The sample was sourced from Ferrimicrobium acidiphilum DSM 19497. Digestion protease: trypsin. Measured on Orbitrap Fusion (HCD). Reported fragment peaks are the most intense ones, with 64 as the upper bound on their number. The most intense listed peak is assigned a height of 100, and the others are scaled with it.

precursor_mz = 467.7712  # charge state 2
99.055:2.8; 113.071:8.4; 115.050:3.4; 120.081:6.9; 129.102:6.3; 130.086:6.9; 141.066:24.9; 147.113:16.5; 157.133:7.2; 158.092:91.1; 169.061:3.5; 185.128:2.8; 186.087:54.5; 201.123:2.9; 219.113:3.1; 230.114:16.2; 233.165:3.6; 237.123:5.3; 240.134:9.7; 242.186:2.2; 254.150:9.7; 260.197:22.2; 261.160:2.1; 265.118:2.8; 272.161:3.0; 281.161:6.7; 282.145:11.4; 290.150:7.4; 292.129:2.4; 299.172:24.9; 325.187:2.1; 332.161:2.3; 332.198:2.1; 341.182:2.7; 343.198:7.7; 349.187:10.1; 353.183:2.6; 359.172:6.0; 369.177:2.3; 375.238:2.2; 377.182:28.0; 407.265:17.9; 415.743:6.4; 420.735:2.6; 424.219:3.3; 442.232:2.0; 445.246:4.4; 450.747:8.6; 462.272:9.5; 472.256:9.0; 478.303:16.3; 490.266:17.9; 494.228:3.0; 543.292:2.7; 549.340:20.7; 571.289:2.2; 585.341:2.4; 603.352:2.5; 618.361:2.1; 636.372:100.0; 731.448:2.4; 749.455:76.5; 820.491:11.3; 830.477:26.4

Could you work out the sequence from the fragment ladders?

Charge 2+ and m/z 467.7712 put the neutral mass of the precursor at 933.528 Da.

For the y series, read from the C-terminus and start from water plus a proton (19.018):
y1 147.113: +128.095 = K
y2 260.197: +113.084 = L/I
y3 407.265: +147.068 = F
y4 478.303: +71.038 = A
y5 549.340: +71.037 = A
y6 636.372: +87.032 = S
y7 749.455: +113.083 = L/I
y8 820.491: +71.036 = A
What is left from the last y ion to MH+: 114.04 = N

b ions: N-terminus first, starting mass one proton (1.007):
b2 186.087: +185.080 = a gap, perhaps A + N, or G + Q
b3 299.172: +113.085 = L/I

Result: NALSAAFIK, 933.528 Da (calculated). The ladders do not distinguish L from I.

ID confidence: 99%
Ions assigned: {"120.081": "immonium F", "129.102": "y1-H2O", "130.086": "y1-NH3", "147.113": "y1", "157.133": "int AL-CO", "158.092": "a2", "169.061": "b2-NH3", "185.128": "int AL", "186.087": "b2", "201.123": "int LS", "219.113": "int AF", "230.114": "int SAA", "233.165": "int FI-CO", "242.186": "y2-H2O", "254.150": "int ALS-H2O", "260.197": "y2", "261.160": "int FI", "272.161": "int ALS", "281.161": "b3-H2O", "282.145": "b3-NH3", "290.150": "int AAF", "299.172": "b3", "332.198": "int AFI", "343.198": "int ALSA", "369.177": "b4-NH3", "377.182": "int SAAF", "407.265": "y3", "478.303": "y4", "549.340": "y5", "618.361": "y6-H2O", "636.372": "y6", "731.448": "y7-H2O", "749.455": "y7", "820.491": "y8"}